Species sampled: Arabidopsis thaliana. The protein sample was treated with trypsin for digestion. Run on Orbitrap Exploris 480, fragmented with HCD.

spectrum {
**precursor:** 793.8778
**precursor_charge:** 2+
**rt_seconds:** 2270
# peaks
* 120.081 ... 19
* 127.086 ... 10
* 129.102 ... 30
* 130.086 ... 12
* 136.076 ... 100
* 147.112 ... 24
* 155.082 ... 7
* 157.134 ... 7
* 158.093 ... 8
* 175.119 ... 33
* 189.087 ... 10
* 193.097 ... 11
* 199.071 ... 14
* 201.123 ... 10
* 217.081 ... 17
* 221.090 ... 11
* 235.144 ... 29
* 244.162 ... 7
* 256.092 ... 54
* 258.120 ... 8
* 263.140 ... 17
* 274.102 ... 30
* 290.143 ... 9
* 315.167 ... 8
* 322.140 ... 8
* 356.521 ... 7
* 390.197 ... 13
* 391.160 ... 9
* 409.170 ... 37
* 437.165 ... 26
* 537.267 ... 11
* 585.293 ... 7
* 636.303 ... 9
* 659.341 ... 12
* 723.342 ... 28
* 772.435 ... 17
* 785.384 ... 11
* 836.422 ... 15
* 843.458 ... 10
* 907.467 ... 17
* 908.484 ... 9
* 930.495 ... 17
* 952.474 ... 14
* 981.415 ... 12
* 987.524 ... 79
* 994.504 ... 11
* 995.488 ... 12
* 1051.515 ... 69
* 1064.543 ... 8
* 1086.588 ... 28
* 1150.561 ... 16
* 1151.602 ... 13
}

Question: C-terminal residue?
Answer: Arginine, symbol R.

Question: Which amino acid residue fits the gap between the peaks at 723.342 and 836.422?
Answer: The gap equals 113.080 and corresponds to leucine or isoleucine (L/I), which has a residue mass of 113.084.

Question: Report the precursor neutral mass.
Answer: The value is 1585.741 Da, the product of (m/z − 1.00728) and 2.

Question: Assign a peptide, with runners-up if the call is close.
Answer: {"DTGYVGSALSSNM(ox)IR": 0.99}

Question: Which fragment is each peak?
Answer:
136.076,Imm-Y
158.093,y1-NH3
175.119,y1
189.087,a2
193.097,internal GY-CO
199.071,b2-H2O
201.123,internal LS
217.081,b2
221.090,internal GY
235.144,internal YV-CO
256.092,b3-H2O
263.140,internal YV
274.102,b3
315.167,internal VGSA
322.140,internal TGY
409.170,a4
437.165,b4
636.303,y5
659.341,y6-CH4SO
723.342,y6
836.422,y7
843.458,y8-CH4SO
907.467,y8
930.495,y9-CH4SO
987.524,y10-CH4SO
994.504,y9
1051.515,y10
1086.588,y11-CH4SO

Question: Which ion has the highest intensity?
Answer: The peak at m/z 136.076 is the ion Imm-Y, which here means the immonium ion of tyrosine.